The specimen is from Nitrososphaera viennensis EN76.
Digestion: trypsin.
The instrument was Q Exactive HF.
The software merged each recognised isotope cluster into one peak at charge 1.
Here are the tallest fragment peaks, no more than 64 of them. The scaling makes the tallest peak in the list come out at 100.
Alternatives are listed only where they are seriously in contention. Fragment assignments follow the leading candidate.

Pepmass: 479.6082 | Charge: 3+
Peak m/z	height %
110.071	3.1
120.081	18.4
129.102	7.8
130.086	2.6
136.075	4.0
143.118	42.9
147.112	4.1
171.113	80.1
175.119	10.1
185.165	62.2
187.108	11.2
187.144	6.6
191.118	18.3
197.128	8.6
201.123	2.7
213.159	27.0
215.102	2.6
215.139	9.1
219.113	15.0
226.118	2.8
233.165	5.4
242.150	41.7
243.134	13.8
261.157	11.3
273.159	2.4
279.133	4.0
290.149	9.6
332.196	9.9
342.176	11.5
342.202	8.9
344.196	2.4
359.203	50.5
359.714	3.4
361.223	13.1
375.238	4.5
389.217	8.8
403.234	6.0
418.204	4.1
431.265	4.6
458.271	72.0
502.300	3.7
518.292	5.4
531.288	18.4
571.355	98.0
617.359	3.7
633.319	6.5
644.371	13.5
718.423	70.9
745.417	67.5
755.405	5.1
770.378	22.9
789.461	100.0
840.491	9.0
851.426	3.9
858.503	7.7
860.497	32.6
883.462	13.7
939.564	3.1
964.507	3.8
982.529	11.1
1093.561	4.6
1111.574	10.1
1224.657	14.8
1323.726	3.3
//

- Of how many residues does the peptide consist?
  13 residues long.

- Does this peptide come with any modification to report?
  The answer is no.

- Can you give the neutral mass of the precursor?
  Applying (m/z − 1.00728) × 3 yields 1435.803 Da.

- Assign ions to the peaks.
  147.11 y1 +K, 261.16 y2 +N, 431.27 y4 +GI, 518.29 y5 +S, 633.32 y6 +D, 770.38 y7 +H, 883.46 y8 +L, 982.53 y9 +V, 1111.57 y10 +E, 1224.66 y11 +I, 1323.73 y12 +V, 213.16 b2 +IV, 129.10 y1-18, 130.09 y1-17, 1093.56 y10-18, 185.17 a2, 110.07 imm H

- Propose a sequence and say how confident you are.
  {"IVIEVLHDSGINK": "very strong, 99%"}

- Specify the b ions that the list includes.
  b2.

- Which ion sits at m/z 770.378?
  Peak at m/z 770.378, assigned y7: the last 7 residues (HDSGINK), charge 1+.